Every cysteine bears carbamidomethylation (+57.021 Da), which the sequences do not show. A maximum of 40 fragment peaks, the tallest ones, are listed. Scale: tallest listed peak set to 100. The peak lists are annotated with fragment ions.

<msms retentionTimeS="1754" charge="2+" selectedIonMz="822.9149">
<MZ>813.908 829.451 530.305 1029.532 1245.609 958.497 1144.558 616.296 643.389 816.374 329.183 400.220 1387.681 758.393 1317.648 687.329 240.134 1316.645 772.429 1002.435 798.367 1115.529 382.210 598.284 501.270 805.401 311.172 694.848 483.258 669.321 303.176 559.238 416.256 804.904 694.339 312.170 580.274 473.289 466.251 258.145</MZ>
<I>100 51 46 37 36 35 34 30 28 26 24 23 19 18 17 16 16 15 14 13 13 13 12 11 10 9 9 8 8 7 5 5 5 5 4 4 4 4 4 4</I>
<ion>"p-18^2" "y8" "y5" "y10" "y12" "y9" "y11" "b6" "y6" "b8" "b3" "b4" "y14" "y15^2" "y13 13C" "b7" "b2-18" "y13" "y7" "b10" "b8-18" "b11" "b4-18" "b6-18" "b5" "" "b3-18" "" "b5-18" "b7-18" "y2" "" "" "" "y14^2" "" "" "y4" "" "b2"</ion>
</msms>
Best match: EKAATDAEGEIGGLQR, probability 99%
Formula: C67H113N21O27; Monoisotopic mass: 1643.8115 Da; Mass error: +2.3 ppm; Protein match: Tropomyosin (EDS130_LOCUS26412, A0A814XVR1); Order taken from the database: G13-L14, Q15-R16

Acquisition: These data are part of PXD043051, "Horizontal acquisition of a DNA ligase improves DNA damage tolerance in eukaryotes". This one is from Adineta vaga. Sample details: material: whole animal soluble protein extract. The peptides result from digestion with trypsin. The spectra were recorded on timsTOF Pro.